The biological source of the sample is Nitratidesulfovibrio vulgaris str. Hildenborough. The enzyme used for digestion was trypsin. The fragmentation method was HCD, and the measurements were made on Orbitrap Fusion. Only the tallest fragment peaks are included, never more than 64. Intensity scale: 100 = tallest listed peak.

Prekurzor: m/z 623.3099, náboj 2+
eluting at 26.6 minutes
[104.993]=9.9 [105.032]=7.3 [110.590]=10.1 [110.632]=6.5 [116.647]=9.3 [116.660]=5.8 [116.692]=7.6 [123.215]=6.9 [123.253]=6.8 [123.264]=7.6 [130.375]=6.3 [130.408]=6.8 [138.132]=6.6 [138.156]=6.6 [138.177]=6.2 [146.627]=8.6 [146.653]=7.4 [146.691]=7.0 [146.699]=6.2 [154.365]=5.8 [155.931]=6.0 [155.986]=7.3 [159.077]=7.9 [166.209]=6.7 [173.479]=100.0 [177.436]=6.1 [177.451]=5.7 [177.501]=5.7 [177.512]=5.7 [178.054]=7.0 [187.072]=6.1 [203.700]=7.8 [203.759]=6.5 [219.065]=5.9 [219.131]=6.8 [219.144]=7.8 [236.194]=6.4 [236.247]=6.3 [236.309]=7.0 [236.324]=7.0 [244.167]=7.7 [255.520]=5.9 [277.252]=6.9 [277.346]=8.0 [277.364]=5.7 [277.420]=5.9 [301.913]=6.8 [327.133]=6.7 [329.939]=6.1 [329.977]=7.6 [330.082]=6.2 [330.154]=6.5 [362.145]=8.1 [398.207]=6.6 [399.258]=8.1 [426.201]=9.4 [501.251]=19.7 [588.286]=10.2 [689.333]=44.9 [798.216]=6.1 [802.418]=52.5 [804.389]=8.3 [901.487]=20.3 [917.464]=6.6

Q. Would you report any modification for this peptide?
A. Yes. To be listed: carbamidomethylation on C10.

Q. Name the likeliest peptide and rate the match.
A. GEGTVITSPC[Carbamidomethyl]PK, 99%

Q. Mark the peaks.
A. 159.08 -> a2; 187.07 -> b2; 244.17 -> y2; 327.13 -> b4-H2O; 426.20 -> b5-H2O; 501.25 -> y4; 588.29 -> y5; 689.33 -> y6; 802.42 -> y7; 901.49 -> y8

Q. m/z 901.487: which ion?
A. The ion observed at m/z 901.487 is y8. It represents the last 8 residues (VITSPCPK), charge 1+.

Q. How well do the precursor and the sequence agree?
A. The calculated m/z is 623.3108, so the error is -1.5 ppm.

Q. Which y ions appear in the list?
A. y2, y4, y5, y6, y7 and y8.

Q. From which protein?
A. Chaperone protein DnaJ (dnaJ, Q725M6), residues 194 to 205.